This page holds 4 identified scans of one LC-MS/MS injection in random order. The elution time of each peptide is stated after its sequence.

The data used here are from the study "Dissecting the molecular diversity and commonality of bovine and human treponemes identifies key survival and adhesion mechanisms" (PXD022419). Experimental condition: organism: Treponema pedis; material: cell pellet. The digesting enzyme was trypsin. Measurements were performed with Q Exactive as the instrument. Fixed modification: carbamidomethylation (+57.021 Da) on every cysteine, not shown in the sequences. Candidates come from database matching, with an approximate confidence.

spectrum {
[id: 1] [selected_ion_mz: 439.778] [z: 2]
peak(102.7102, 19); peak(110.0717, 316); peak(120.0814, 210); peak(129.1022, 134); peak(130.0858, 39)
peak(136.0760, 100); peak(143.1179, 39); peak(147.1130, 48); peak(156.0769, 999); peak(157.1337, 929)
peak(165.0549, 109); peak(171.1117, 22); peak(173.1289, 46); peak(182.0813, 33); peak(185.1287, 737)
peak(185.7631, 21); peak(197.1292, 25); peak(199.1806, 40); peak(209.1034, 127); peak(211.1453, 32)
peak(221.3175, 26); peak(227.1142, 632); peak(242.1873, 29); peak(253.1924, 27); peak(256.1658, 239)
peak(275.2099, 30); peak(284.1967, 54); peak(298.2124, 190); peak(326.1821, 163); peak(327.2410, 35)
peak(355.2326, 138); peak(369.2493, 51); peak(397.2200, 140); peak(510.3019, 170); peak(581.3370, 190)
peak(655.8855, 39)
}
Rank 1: ALIALAVAH 99%
Peaks accounted for: 110.0717 imm H, 143.1179 int. AV-CO, 156.0769 y1, 157.1337 a2, 171.1117 int. AV, 185.1287 b2, 209.1034 y2-H2O, 227.1142 y2, 256.1658 int. ALA, 284.1967 int. LAV, 298.2124 b3, 326.1821 y3, 355.2326 int. ALAV, 369.2493 b4, 397.2200 y4, 510.3019 y5, 581.3370 y6
RT (min): 46.8

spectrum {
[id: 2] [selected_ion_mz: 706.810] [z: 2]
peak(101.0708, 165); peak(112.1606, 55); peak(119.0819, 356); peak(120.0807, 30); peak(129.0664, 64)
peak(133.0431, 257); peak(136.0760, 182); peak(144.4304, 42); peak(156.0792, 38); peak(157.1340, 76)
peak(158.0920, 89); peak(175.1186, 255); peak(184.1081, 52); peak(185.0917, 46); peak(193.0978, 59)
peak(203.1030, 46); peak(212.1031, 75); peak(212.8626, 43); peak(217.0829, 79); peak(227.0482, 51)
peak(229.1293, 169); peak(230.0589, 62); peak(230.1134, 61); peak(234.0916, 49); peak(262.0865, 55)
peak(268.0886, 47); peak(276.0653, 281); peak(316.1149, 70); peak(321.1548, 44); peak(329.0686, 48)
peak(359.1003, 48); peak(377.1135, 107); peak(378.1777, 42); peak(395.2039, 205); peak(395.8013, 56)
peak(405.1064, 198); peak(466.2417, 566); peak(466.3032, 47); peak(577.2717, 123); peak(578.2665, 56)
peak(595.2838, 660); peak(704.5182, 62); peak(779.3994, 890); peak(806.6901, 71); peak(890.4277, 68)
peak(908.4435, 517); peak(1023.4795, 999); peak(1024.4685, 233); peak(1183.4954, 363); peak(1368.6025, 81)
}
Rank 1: GATCDEAIEAGYR 99%
Peaks accounted for: 101.0708 a2, 129.0664 b2, 133.0431 imm C(cam), 136.0760 imm Y, 158.0920 y1-NH3, 175.1186 y1, 212.1031 b3-H2O, 230.1134 b3, 234.0916 int. TC-CO, 262.0865 int. TC, 276.0653 int. CD, 316.1149 int. DEA, 321.1548 y2-NH3, 359.1003 int. TCD-H2O, 377.1135 int. TCD, 378.1777 y3-NH3, 395.2039 y3, 405.1064 int. CDE, 466.2417 y4, 577.2717 y5-H2O, 578.2665 y5-NH3, 595.2838 y5, 779.3994 y7, 890.4277 y8-H2O, 908.4435 y8, 1023.4795 y9, 1183.4954 y10
RT (min): 30.0

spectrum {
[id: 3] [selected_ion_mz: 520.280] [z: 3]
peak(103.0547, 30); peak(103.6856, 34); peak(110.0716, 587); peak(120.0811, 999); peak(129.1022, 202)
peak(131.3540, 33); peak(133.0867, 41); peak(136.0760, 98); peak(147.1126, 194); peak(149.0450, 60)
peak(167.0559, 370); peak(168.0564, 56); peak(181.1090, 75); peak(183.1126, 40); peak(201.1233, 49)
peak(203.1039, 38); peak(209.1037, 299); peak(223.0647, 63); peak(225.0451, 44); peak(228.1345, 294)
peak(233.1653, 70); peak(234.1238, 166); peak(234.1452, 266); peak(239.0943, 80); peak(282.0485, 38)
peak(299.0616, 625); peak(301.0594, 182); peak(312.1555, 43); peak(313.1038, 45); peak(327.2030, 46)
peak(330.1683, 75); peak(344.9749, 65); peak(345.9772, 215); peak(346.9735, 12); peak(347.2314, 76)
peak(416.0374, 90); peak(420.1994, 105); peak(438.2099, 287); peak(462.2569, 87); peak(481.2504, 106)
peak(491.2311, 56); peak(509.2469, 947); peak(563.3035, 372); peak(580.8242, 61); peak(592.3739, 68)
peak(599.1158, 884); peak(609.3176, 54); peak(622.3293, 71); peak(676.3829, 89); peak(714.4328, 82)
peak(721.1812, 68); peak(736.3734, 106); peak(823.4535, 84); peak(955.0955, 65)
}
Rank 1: HAGTAAINFLTDLSK 99%
Peaks accounted for: 110.0716 imm H, 120.0811 imm F, 129.1022 y1-H2O, 147.1126 y1, 181.1090 a2, 183.1126 int. LS-H2O, 201.1233 int. LS, 209.1037 b2, 228.1345 int. IN, 234.1452 y2, 312.1555 int. LTD-H2O, 330.1683 int. LTD, 347.2314 y3, 420.1994 b5-H2O, 438.2099 b5, 462.2569 y4, 481.2504 a6, 491.2311 b6-H2O, 509.2469 b6, 563.3035 y5, 622.3293 b7, 676.3829 y6, 736.3734 b8, 823.4535 y7
RT (min): 54.6

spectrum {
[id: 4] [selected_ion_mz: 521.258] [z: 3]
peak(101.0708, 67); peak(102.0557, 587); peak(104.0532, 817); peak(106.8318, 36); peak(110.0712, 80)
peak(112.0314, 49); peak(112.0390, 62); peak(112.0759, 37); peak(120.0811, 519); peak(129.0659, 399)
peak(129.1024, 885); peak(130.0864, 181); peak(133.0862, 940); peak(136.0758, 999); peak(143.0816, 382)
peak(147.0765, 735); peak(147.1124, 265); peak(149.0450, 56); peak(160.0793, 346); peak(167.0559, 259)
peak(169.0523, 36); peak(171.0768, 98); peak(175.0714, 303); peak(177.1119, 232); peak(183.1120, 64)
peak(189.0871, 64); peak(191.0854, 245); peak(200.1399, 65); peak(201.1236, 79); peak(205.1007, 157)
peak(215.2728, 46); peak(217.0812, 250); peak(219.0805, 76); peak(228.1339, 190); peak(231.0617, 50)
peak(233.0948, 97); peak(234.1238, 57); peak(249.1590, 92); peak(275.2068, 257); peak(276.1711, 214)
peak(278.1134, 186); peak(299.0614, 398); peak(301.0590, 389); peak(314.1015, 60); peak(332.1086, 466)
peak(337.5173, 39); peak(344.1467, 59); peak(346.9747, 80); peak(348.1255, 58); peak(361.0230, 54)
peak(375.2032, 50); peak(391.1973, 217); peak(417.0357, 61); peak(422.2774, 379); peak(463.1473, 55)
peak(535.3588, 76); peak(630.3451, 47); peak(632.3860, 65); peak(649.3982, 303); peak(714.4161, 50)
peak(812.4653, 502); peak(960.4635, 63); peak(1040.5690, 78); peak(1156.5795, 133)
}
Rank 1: SSMTDDLYNLFKK 99%
Peaks accounted for: 104.0532 imm M, 120.0811 imm F, 129.1024 y1-H2O, 130.0864 y1-NH3, 136.0758 imm Y, 147.0765 a2, 147.1124 y1, 175.0714 b2, 275.2068 y2, 278.1134 a3, 332.1086 int. TDD, 344.1467 int. DDL, 375.2032 int. NLF, 391.1973 int. LYN, 422.2774 y3, 463.1473 int. MTDD, 535.3588 y4, 649.3982 y5, 812.4653 y6, 1040.5690 y8
RT (min): 55.3